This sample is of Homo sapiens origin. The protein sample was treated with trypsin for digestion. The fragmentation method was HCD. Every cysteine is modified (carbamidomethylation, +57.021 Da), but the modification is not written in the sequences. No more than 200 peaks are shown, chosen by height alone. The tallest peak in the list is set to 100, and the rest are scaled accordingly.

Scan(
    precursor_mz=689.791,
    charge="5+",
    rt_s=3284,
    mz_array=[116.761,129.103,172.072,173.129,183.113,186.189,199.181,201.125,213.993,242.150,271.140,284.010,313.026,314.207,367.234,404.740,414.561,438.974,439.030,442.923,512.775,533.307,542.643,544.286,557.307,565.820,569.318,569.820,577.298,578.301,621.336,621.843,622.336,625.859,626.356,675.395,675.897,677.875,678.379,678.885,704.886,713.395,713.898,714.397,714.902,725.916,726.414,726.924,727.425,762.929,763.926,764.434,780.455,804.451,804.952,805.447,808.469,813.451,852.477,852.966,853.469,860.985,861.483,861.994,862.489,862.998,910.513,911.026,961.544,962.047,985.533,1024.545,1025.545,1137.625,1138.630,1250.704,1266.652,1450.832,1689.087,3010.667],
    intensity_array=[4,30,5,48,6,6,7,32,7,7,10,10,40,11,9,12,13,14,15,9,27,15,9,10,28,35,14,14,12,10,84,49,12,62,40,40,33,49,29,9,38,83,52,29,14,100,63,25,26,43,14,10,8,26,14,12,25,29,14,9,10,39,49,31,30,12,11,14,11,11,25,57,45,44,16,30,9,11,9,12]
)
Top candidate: LKNVDRSTAQQLAVTVGNVTVIITDFKEKTR (prob. 98%)
PTMs: none
Calculated mass: 3443.9100 Da
Cleavages seen: 16 of 30
Protein match: RING1 and YY1-binding protein (RYBP, Q8N488)
Location: 148-178
Species: Homo sapiens
Order taken from the database: L1-S7, T8-A9, G17-V19, T24-D25, F26-K27, E28-R31
Explained peaks: 172.072 (internal-GN), 173.129 (internal-VT-28), 183.113 (internal-VT-18), 201.125 (internal-VT), 242.150 (internal-QL), 271.140 (internal-VGN), 314.207 (internal-TVI), 404.740 (y6^2), 414.561 (b11^3), 512.775 (y8^2), 533.307 (y4), 542.643 (b15^3), 557.307 (b10^2), 569.318 (y9^2), 569.820 (y9^2 isotope), 621.336 (b11^2), 621.843 (b11^2 isotope), 625.859 (y10^2), 626.356 (y10^2 isotope), 675.395 (y11^2), 675.897 (y11^2 isotope), 677.875 (b12^2), 678.379 (b12^2 isotope), 678.885 (b12^2 2nd isotope), 704.886 (b13-17^2), 713.395 (b13^2), 713.898 (b13^2 isotope), 714.397 (b13^2 2nd isotope), 714.902 (b13^2 3rd isotope), 725.916 (y12^2), 726.414 (y12^2 isotope), 762.929 (b14^2), 804.451 (b15-18^2), 804.952 (b15-18^2 isotope), 805.447 (b15-18^2 2nd isotope), 808.469 (y6), 813.451 (b7), 852.477 (y15-17^2), 860.985 (y15^2), 861.483 (y15^2 isotope), 910.513 (y16^2), 985.533 (b9), 1024.545 (y8), 1025.545 (y8 isotope), 1137.625 (y9), 1138.630 (y9 isotope), 1250.704 (y10), 1450.832 (y12)